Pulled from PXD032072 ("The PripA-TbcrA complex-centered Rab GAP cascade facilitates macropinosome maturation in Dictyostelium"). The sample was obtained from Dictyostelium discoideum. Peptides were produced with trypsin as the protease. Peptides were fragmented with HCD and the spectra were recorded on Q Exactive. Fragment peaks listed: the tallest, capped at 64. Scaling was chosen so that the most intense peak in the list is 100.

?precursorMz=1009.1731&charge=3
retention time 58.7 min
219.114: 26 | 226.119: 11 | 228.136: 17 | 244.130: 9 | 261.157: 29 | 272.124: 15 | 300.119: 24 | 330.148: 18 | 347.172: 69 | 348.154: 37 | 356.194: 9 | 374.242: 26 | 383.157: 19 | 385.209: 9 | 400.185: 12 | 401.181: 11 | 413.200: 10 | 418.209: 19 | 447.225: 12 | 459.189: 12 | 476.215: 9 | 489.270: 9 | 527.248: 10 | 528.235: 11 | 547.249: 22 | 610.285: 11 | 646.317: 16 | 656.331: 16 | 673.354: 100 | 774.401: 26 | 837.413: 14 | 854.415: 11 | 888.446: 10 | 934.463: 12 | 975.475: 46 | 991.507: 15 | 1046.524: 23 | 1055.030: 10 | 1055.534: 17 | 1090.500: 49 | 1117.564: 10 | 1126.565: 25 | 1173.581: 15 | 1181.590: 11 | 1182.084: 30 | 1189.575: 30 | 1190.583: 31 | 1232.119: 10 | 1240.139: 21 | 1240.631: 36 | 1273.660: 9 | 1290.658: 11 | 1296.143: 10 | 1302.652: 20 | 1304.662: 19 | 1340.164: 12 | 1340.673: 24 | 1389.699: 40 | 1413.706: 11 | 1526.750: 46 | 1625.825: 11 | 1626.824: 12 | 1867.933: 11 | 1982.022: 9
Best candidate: AQFAEVQE(+14.02)QLNQVHSLVDSNTPSDLNK
Chance of being right: 0.90
Modifications: methylation on E8; Molecular formula: C129H205N37O47; Intensity explained: 87%; Cleavages seen: 20 of 26; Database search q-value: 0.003; Protein match: PH domain-containing protein DDB_G0275795 (DDB_G0275795, Q1ZXL0); Protein positions: 6-32; Protein's organism: Dictyostelium discoideum; Observed mass: 3024.497 Da
What each peak is:
m/z 219.114: internal FA
m/z 228.136: internal VQ
m/z 244.130: y2-NH3
m/z 261.157: y2
m/z 272.124: internal QE(+14.02)
m/z 300.119: internal PSD
m/z 330.148: b3-NH3
m/z 347.172: b3
m/z 348.154: internal FAE
m/z 356.194: internal QLN
m/z 374.242: y3
m/z 385.209: internal E(+14.02)QL
m/z 400.185: internal QE(+14.02)Q
m/z 401.181: b4-NH3
m/z 418.209: b4
m/z 447.225: internal FAEV
m/z 476.215: internal QFAE
m/z 489.270: y4
m/z 527.248: internal PSDLN
m/z 547.249: b5
m/z 646.317: b6
m/z 656.331: y6-NH3
m/z 673.354: y6
m/z 774.401: y7
m/z 888.446: y8
m/z 934.463: y17²⁺
m/z 975.475: y9
m/z 1046.524: y19-NH3²⁺
m/z 1055.030: y19²⁺
m/z 1055.534: y19²⁺ M+1
m/z 1090.500: y10
m/z 1117.564: b20-H2O²⁺
m/z 1126.565: b20²⁺
m/z 1181.590: y21-H2O²⁺
m/z 1182.084: y21-NH3²⁺
m/z 1189.575: y11
m/z 1190.583: y21²⁺
m/z 1240.139: y22²⁺
m/z 1240.631: y22²⁺ M+1
m/z 1296.143: y23-NH3²⁺
m/z 1302.652: y12
m/z 1304.662: y23²⁺
m/z 1340.164: y24²⁺
m/z 1340.673: y24²⁺ M+1
m/z 1389.699: y13
m/z 1413.706: y25²⁺
m/z 1526.750: y14
m/z 1625.825: y15
m/z 1626.824: y15 M+1
m/z 1867.933: y17